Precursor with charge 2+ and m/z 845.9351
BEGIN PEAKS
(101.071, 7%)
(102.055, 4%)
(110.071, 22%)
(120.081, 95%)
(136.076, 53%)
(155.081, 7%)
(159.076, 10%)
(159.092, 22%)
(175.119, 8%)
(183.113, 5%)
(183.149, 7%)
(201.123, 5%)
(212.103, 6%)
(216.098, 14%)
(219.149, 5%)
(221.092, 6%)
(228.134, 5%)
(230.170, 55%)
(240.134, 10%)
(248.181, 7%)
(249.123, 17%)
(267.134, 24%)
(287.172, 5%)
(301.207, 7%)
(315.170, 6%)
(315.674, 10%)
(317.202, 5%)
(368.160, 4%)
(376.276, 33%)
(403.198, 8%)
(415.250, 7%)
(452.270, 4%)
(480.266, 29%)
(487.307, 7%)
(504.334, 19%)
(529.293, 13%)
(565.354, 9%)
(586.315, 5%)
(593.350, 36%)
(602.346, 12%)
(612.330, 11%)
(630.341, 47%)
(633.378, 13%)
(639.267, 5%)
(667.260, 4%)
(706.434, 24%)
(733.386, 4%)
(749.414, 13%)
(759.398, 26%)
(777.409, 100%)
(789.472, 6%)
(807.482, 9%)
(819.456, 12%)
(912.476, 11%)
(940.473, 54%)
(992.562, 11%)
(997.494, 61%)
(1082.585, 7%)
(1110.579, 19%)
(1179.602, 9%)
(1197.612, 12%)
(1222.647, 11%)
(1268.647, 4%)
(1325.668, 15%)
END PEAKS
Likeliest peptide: [+229.1629]-ANNTFYGLSAGVFT, probability 99%
Chemical formula: C75[13C]4H116N17[15N]O23
Theoretical neutral mass: 1689.8565 Da
Bond coverage: 12 of 13
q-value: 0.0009
Protein's organism: Homo sapiens
Termini: one end was not made by the enzyme
Fragment annotation: 102.055 y1-H2O; 120.081 immonium F; 136.076 immonium Y; 159.076 internal-SA; 183.113 internal-LS-H2O; 201.123 internal-LS; 216.098 internal-NT; 221.092 internal-YG; 228.134 internal-AGV; 230.170 cleaved tag; 249.123 y2-H2O; 267.134 y2; 301.207 b1; 368.160 internal-FYG; 415.250 b2; 529.293 b3; 602.346 a4; 612.330 b4-H2O; 630.341 b4; 733.386 y8-H2O; 749.414 a5; 759.398 b5-H2O; 777.409 b5; 912.476 a6; 940.473 b6; 997.494 b7; 1082.585 a8; 1110.579 b8; 1179.602 b9-H2O; 1197.612 b9; 1268.647 b10; 1325.668 b11

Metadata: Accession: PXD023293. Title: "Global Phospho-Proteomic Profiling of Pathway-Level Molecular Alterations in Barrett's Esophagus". Origin (species): Homo sapiens. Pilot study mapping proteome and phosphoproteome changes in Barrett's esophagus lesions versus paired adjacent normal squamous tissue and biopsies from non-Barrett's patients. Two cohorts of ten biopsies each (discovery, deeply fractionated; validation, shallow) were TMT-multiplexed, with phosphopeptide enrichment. Conditions of this sample: material: esophageal biopsy; multiplexed: Barrett's esophagus, paired adjacent normal and non-Barrett's control biopsies. Cleavage enzyme: trypsin. The instrument used was Q Exactive HF-X. Fragment peaks have been charge-reduced to 1+ wherever their charge could be determined.